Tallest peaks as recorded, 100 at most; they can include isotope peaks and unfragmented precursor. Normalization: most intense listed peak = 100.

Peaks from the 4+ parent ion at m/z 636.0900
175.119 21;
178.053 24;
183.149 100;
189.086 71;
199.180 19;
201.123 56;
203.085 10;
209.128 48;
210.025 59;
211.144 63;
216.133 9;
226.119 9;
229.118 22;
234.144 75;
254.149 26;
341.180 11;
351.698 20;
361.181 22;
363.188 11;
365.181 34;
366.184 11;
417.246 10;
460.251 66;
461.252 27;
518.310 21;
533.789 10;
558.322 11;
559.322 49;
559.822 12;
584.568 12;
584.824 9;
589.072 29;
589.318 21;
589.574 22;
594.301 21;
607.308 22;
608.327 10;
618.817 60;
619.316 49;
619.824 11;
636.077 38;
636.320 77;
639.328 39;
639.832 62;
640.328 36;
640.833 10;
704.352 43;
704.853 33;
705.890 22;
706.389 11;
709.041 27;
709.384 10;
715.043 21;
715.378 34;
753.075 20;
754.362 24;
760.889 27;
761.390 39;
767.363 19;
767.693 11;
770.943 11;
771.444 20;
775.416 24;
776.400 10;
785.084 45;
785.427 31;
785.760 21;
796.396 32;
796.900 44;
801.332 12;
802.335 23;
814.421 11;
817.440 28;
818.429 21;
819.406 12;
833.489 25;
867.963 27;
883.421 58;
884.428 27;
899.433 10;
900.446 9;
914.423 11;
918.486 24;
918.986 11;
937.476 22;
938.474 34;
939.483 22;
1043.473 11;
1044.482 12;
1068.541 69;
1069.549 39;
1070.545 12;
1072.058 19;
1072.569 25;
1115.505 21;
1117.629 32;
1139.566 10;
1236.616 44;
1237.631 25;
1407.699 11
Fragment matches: 189.09 (b2), 216.13 (y2-H2O), 226.12 (internal PAG), 234.14 (y2), 363.19 (y3), 518.31 (internal PILGH), 589.07 (y22++++), 589.32 (y22++++ 13C), 589.57 (y22++++ 13C2), 607.31 (y5), 618.82 (y11++), 619.32 (y11++ 13C), 704.35 (y13++), 704.85 (y13++ 13C), 715.04 (y20+++), 715.38 (y20+++ 13C), 760.89 (y14++), 761.39 (y14++ 13C), 785.08 (y22+++), 817.44 (y15++), 867.96 (y16++), 883.42 (y7), 884.43 (y7 13C), 918.49 (y17++), 918.99 (y17++ 13C), 1068.54 (y9), 1069.55 (y9 13C), 1070.55 (y9 13C2), 1072.06 (y20++), 1072.57 (y20++ 13C), 1139.57 (y10), 1236.62 (y11), 1407.70 (y13)
Top hit: TSPILGHTTLLGNPAGKEFMLESK
Reliability: 0.99
Next best: none
Modified residues: none
Elemental formula: C113H185N29O35S
Matched intensity: 38%
Bonds covered: 14 of 23
Stretches of unproven order: T1-S2, P3-I4, L5-H7, G12-N13, G16-K17, E18-F19, M20-L21, S23-K24

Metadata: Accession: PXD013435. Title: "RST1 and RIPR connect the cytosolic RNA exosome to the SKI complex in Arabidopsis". Species: Arabidopsis thaliana. The proteins had been digested by trypsin. Note that the instrument was Q Exactive.